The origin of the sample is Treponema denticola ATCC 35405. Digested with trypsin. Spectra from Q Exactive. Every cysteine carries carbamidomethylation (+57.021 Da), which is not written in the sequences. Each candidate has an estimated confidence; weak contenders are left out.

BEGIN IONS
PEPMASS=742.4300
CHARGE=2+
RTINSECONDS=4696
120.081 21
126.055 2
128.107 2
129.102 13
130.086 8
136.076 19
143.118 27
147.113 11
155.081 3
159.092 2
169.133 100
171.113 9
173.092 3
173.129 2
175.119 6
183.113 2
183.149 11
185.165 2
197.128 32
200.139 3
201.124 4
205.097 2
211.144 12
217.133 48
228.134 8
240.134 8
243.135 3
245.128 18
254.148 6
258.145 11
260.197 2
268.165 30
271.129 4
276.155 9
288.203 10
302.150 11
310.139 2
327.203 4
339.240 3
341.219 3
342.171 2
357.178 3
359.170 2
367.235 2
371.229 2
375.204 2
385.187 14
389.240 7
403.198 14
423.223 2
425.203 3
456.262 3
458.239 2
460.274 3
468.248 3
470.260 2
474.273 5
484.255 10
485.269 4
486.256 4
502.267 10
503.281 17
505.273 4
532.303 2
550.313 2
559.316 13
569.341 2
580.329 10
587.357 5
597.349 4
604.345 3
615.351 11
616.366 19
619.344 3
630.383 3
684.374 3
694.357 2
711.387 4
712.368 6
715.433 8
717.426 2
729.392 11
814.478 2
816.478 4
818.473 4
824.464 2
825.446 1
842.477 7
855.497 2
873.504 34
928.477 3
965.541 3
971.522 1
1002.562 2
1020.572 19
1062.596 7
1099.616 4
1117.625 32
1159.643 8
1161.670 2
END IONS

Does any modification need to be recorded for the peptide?
Nope.

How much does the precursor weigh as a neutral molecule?
1482.845 Da, obtained as 2 × (m/z − 1.00728).

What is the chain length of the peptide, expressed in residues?
The peptide is 14 residues long.

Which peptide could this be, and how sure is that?
GIPVPFGTVLNIEK
Match confidence: 99%

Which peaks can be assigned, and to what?
147.113 y1; 276.155 y2; 389.240 y3; 503.281 y4; 616.366 y5; 715.433 y6; 816.478 y7; 873.504 y8; 1020.572 y9; 1117.625 y10; 559.316 y10^2; 171.113 b2; 268.165 b3; 367.235 b4; 129.102 y1-H2O; 130.086 y1-NH3; 258.145 y2-H2O; 371.229 y3-H2O; 485.269 y4-H2O; 486.256 y4-NH3; 855.497 y8-H2O; 1002.562 y9-H2O; 1099.616 y10-H2O; 550.313 y10-H2O^2; 143.118 a2; 339.240 a4; 302.150 internal PFG; 327.203 internal VLN; 341.219 internal LNI; 357.178 internal NIE; 403.198 internal PFGT; 470.260 internal LNIE; 502.267 internal PFGTV; 615.351 internal PFGTVL; 120.081 immonium F

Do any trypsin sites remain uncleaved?
No missed sites.